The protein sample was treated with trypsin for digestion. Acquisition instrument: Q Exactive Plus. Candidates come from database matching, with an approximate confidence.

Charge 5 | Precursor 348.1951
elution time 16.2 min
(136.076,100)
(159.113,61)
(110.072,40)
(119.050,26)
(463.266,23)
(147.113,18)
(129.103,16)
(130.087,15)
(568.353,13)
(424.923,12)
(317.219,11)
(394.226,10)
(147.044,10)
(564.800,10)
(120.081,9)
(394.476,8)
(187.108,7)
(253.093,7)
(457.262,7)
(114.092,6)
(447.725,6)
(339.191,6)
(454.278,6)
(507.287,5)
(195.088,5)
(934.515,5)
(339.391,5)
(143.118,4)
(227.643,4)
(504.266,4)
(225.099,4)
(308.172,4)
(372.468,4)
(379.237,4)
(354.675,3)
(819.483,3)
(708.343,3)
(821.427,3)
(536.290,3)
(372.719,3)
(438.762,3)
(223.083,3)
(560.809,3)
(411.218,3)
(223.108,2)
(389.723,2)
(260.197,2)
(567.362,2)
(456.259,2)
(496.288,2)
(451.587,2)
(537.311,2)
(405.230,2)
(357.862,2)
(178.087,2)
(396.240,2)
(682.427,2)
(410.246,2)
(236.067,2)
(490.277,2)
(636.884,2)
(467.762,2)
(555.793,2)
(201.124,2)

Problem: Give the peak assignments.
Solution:
110.072	imm H
129.103	y1-H2O
130.087	y1-NH3
136.076	imm Y
147.113	y1
159.113	y3 2+
187.108	int SV
195.088	int HG
223.108	a2
225.099	int DH-CO
227.643	y4 2+
253.093	int DH
260.197	y2
308.172	int LHG
317.219	y3
379.237	y10 3+
396.240	y7-H2O 2+
424.923	y11 3+
454.278	y4
456.259	int GRLE
463.266	y12 3+
496.288	y13 3+
567.362	y5
568.353	y10 2+
636.884	y11 2+

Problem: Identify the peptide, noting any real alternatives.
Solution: YSVDHGRLEILHGIK
Certainty: 99%
Alternative assignments: none

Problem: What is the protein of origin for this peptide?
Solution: ABC transporter G family member 2 (PF3D7_1426500, Q8ILJ9), residues 28 to 42.